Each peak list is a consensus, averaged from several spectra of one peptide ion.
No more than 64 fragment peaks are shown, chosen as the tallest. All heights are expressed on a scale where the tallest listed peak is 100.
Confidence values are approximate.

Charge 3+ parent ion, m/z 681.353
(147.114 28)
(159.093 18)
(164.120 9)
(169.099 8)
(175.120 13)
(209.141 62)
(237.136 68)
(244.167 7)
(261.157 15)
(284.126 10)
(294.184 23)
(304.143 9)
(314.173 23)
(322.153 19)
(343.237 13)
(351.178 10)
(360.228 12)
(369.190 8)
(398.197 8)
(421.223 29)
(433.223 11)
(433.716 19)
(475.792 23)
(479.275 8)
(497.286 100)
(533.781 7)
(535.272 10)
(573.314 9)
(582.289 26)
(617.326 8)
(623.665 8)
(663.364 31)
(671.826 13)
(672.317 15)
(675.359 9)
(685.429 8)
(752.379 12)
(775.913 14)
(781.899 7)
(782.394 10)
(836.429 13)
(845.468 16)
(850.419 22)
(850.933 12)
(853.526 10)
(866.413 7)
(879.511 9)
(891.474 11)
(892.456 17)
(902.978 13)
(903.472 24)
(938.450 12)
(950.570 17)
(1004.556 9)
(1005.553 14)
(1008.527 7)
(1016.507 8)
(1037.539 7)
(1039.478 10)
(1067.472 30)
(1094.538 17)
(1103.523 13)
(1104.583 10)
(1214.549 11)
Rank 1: HVPGTPYWVITN[+0.9840]TNTGRK
Conf.: 50%
Could also be: HVPGTPYWVITNTN[+0.9840]TGRK (prob. 35%)
Labelled peaks for the first candidate:
(147.114 28) "y1"
(159.093 18) "immonium W"
(164.120 9) "unassigned"
(169.099 8) "unassigned"
(175.120 13) "unassigned"
(209.141 62) "a2"
(237.136 68) "b2"
(244.167 7) "unassigned"
(261.157 15) "unassigned"
(284.126 10) "unassigned"
(294.184 23) "unassigned"
(304.143 9) "unassigned"
(314.173 23) "unassigned"
(322.153 19) "unassigned"
(343.237 13) "unassigned"
(351.178 10) "unassigned"
(360.228 12) "y3"
(369.190 8) "unassigned"
(398.197 8) "unassigned"
(421.223 29) "unassigned"
(433.223 11) "unassigned"
(433.716 19) "unassigned"
(475.792 23) "unassigned"
(479.275 8) "unassigned"
(497.286 100) "unassigned"
(533.781 7) "unassigned"
(535.272 10) "unassigned"
(573.314 9) "unassigned"
(582.289 26) "unassigned"
(617.326 8) "b11-H2O++"
(623.665 8) "unassigned"
(663.364 31) "unassigned"
(671.826 13) "unassigned"
(672.317 15) "unassigned"
(675.359 9) "precursor-H2O+++"
(685.429 8) "unassigned"
(752.379 12) "b7"
(775.913 14) "y13++"
(781.899 7) "unassigned"
(782.394 10) "b14-H2O++"
(836.429 13) "unassigned"
(845.468 16) "unassigned"
(850.419 22) "unassigned"
(850.933 12) "unassigned"
(853.526 10) "unassigned"
(866.413 7) "unassigned"
(879.511 9) "unassigned"
(891.474 11) "unassigned"
(892.456 17) "y8"
(902.978 13) "unassigned"
(903.472 24) "y16++"
(938.450 12) "b8"
(950.570 17) "unassigned"
(1004.556 9) "unassigned"
(1005.553 14) "y9"
(1008.527 7) "unassigned"
(1016.507 8) "unassigned"
(1037.539 7) "b9"
(1039.478 10) "unassigned"
(1067.472 30) "unassigned"
(1094.538 17) "unassigned"
(1103.523 13) "unassigned"
(1104.583 10) "y10"
(1214.549 11) "unassigned"

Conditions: Sample from Escherichia coli. Fragmented using HCD.